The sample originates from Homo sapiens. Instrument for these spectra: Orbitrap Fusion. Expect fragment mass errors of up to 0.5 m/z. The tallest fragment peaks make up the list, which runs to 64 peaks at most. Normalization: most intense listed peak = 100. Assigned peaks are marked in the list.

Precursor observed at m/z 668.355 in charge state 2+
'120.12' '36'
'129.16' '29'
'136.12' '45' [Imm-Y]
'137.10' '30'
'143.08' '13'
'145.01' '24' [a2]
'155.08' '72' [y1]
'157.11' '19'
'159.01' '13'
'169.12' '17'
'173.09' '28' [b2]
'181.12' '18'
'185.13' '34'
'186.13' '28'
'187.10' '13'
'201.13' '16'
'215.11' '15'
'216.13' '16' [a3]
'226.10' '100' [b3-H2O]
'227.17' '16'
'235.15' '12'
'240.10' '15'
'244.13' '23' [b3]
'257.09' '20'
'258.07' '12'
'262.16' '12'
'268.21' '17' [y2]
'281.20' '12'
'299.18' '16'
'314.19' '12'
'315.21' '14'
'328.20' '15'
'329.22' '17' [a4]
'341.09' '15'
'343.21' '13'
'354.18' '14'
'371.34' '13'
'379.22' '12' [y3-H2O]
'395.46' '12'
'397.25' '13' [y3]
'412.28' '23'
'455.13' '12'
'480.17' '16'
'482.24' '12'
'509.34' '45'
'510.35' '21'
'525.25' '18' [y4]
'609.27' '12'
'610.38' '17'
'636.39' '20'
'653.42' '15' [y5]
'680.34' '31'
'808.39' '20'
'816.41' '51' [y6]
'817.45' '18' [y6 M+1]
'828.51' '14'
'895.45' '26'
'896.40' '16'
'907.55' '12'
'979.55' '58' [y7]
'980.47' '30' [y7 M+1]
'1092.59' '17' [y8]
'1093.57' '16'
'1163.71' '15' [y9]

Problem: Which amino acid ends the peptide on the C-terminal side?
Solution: Lysine [K].

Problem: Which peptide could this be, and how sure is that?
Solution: ATALYYQQELK[Label:13C(6)15N(2)]
ID confidence: 99%

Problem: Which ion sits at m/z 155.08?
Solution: It is y1 at m/z 155.08: the last residue (K), charge 1+.

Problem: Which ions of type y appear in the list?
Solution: y1, y2, y3, y4, y5, y6, y7, y8 and y9.

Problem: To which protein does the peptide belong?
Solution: GRIP and coiled-coil domain-containing protein 1 (GCC1, Q96CN9), residues 476 to 486.

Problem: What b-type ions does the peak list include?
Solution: b2 and b3.